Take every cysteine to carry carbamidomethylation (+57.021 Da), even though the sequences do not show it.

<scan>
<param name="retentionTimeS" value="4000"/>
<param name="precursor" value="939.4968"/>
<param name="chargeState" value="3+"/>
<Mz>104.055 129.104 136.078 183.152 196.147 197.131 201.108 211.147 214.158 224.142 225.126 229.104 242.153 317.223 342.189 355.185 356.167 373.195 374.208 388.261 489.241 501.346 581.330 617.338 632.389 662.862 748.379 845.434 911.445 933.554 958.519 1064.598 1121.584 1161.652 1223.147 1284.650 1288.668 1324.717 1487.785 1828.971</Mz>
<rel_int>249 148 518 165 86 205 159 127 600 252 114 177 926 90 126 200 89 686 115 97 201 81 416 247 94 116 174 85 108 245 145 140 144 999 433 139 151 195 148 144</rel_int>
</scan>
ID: [Gln->pyro-Glu]-QLM[Oxidation]PIYDKPMIYYPMSTLMLAGIK (confidence 0.50); alternatively [Gln->pyro-Glu]-QLMPIYDKPM[Oxidation]IYYPMSTLMLAGIK (confidence 0.40)
Localization is not certain.
Fragment annotation (best match): 1161.652 (y11), 242.153 (int. LAG), 373.195 (int. MLAG), 136.078 (imm Y), 1223.147 (y21^2+), 581.330 (y11^2+), 104.055 (imm M), 617.338 (int. PIYDK), 933.554 (y9), 197.131 (a2), 489.241 (int. PIYD), 1324.717 (y12), 229.104 (int. PM), 183.152 (int. PI-CO), 201.108 (int. PM-CO), 1487.785 (y13), 129.104 (y1-H2O), 1828.971 (y16), 1064.598 (y10), 211.147 (int. PI), 342.189 (int. PMI), 662.862 (y12^2+), 225.126 (b2), 388.261 (y4), 632.389 (y6), 317.223 (y3), 501.346 (y5)

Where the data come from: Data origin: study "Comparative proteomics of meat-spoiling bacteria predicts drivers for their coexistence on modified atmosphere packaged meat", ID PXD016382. Cleaved with trypsin. MS/MS on Q Exactive HF-X, fragmentation by HCD.